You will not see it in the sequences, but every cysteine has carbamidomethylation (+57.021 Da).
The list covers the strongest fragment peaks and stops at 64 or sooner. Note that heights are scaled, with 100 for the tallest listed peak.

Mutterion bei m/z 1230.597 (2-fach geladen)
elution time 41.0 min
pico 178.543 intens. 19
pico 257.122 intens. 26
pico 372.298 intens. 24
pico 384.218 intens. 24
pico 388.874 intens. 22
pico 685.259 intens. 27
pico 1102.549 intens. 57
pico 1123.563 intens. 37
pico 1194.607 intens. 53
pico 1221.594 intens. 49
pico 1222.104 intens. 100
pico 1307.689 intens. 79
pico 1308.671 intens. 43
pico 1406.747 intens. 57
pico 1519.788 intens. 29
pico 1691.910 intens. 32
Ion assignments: 1222.104 -> precursor-NH3^2 | 1307.689 -> y12 | 1102.549 -> y21^2 | 1406.747 -> y13 | 1194.607 -> y11 | 1221.594 -> precursor-H2O^2 | 1123.563 -> y10 | 1691.910 -> y16 | 257.122 -> b2
Candidate sequences:
#1 QQPDANDGDIVIATVDDQFGTIK (high, 90%)
Modifications: none
Chemical formula: C105H166N28O40
Theoretical neutral mass: 2459.1816 Da
Bond coverage: 6 of 22
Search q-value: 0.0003
Source protein: LexA repressor (lexA, A0A0D8FVT6)
Taxon: Ferrimicrobium acidiphilum

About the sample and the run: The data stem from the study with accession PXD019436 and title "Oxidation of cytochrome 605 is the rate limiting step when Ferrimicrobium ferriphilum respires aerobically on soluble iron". Species: Ferrimicrobium acidiphilum DSM 19497. Recorded for this sample: strain: DSM 19497; material: cells. The enzyme used for digestion was trypsin. These are HCD spectra acquired on Orbitrap Fusion.